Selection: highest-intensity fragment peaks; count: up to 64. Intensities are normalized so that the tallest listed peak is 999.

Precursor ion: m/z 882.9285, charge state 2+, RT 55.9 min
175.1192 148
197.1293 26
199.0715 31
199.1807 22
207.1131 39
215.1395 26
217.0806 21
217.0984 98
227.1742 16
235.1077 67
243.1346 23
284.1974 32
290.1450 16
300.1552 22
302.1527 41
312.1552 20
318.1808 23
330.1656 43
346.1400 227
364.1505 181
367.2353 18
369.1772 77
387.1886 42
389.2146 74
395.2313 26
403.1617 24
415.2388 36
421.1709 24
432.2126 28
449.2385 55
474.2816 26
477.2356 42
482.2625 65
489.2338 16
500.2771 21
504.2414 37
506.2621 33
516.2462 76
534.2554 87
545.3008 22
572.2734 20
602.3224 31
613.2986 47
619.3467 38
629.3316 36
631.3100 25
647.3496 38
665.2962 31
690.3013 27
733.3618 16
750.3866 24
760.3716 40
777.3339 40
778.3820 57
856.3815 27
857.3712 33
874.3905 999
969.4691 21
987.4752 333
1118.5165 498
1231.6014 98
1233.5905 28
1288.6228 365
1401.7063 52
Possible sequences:
1. FSEIGIMLPSGEDVDR: 99%
Chemical formula: C76H121N19O27S | Monoisotopic mass: 1763.8400 Da | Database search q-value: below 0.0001 | Taxon: Photorhabdus laumondii
Matched peaks:
175.1192 y1
199.0715 int(SE-H2O)
207.1131 a2
215.1395 int(EI-CO)
217.0806 int(SE)
217.0984 b2-H2O
235.1077 b2
243.1346 int(EI)
284.1974 int(IGI)
290.1450 y2
300.1552 int(EIG)
302.1527 int(GIM)
312.1552 int(SEI-H2O)
330.1656 int(SEI)
346.1400 b3-H2O
364.1505 b3
387.1886 int(SEIG)
389.2146 y3
415.2388 int(IGIM)
449.2385 a4
477.2356 b4
504.2414 y4
506.2621 a5
516.2462 b5-H2O
534.2554 b5
629.3316 b6-H2O
690.3013 y6
750.3866 a7
760.3716 b7-H2O
777.3339 y7
778.3820 b7
856.3815 y8-H2O
857.3712 y8-NH3
874.3905 y8
969.4691 y9-H2O
987.4752 y9
1118.5165 y10
1231.6014 y11
1288.6228 y12
1401.7063 y13

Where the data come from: Sampled organism(s): Photorhabdus laumondii. The digesting enzyme was trypsin. Instrument: Q Exactive.